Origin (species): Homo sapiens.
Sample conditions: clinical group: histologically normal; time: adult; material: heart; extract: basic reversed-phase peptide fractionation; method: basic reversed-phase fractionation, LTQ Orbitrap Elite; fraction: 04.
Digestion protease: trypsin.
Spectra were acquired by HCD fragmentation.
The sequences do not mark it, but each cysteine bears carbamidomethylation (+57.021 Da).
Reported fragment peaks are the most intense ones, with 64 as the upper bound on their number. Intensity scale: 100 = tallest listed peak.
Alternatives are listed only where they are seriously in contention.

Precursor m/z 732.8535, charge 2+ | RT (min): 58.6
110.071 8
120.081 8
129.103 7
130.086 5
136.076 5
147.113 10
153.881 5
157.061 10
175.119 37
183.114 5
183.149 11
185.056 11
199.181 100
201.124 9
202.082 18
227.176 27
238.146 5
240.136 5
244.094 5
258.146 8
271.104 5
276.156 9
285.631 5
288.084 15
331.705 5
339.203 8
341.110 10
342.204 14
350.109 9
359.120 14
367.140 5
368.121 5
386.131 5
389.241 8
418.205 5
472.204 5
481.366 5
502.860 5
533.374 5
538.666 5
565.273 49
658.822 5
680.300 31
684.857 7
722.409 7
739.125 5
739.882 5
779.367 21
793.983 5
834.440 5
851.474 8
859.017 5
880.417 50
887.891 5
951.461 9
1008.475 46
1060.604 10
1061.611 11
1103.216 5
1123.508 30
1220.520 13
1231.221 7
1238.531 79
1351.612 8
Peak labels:
- 120.081: imm F
- 175.119: y1+
- 183.114: TV-H2O internal
- 199.181: a2+
- 201.124: TV internal
- 227.176: b2+
- 244.094: QD internal
- 288.084: DN[+0.9840]G internal
- 342.204: b3+
- 359.120: DN[+0.9840]GA internal
- 418.205: y3+
- 565.273: y4+
- 680.300: y5+
- 779.367: y6+
- 880.417: y7+
- 951.461: y8+
- 1008.475: y9+
- 1123.508: y10+
- 1220.520: y11-H2O+
- 1238.531: y11+
- 1351.612: y12+
Candidates:
1. LLDN[+0.9840]GATVDFQDR (near certain)
Molecular formula: C62H97N17O24
Monoisotopic mass: 1463.6892 Da
Precursor mass error: +2.2 ppm
Share of listed intensity explained: 66%
Protein: Ankyrin repeat domain-containing protein 2 (ANKRD2, Q9GZV1)
Location: 200-212
Precursor neutral mass: 1463.692 Da
Residues whose order the peaks leave open: Q11-D12